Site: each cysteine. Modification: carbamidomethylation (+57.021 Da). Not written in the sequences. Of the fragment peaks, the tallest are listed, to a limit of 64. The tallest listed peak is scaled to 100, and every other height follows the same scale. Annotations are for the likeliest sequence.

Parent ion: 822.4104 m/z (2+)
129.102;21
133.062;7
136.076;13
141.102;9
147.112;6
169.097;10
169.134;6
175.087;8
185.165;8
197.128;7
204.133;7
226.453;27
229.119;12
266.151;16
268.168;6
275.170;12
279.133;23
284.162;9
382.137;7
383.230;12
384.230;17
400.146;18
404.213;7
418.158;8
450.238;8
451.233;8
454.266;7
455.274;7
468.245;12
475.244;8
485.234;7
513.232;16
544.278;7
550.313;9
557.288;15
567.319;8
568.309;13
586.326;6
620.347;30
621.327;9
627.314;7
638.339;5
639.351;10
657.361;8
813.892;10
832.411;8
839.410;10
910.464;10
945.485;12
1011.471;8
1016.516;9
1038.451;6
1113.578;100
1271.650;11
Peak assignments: y1 +K 147.112, y2 +G 204.133, y3 +A 275.170, y4 +E 404.213, y5 +A 475.244, y8 +DEL 832.411, y9 +L 945.485, y10 +A 1016.516, y11 +P 1113.578, y11^2 557.288, y13 +GT 1271.650, b2 +ID 229.119, y1-18 129.102, y13-18^2 627.314, b6-18 513.232, parent-17^2 813.892, int. TPAL 383.230
Putative IDs:
- IDGSGTPALDELAEAGK, probability 99%
Mods: none
Calculated mass: 1642.8050 Da
Explained intensity: 42%
Bonds covered: 11 of 16
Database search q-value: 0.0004
Stretches of unproven order: I1-D2, G3-S4, G5-T6, D10-L12

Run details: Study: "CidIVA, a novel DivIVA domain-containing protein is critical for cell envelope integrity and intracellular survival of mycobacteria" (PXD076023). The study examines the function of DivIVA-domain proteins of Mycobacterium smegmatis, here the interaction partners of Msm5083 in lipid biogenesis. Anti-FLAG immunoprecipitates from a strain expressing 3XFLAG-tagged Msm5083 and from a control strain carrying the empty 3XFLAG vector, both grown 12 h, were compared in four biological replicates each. Experimental condition: organism: Mycobacterium smegmatis; material: cell lysate immunoprecipitate; treatment: anti-FLAG pull-down; time: 12 h growth. Cleaved with trypsin. Which instrument and fragmentation? orbitrap and HCD.